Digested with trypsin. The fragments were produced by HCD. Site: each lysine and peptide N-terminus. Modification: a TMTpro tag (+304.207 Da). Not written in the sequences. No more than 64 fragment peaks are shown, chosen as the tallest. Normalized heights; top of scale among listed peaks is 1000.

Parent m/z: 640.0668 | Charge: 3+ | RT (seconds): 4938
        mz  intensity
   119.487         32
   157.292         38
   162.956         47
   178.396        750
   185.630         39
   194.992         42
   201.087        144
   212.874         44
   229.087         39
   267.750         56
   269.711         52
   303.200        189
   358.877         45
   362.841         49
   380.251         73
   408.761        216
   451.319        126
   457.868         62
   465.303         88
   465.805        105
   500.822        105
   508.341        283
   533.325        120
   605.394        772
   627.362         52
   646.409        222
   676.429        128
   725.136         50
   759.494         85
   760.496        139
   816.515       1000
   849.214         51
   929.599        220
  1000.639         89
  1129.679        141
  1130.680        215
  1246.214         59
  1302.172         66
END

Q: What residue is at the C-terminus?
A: Lysine [K].

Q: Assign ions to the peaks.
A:
201.087 internal-AE
303.200 y3++
451.319 y1
508.341 y2
533.325 b2
605.394 y3
646.409 b3
676.429 y4
759.494 b4
816.515 b5
929.599 b6
1000.639 b7
1129.679 b8

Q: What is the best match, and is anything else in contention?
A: IDILGLAELAPGK
Confidence in the match: 99%

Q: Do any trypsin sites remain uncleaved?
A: No site was missed.

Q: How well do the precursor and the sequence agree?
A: The mass error is -0.5 ppm, as the calculated m/z is 640.0671.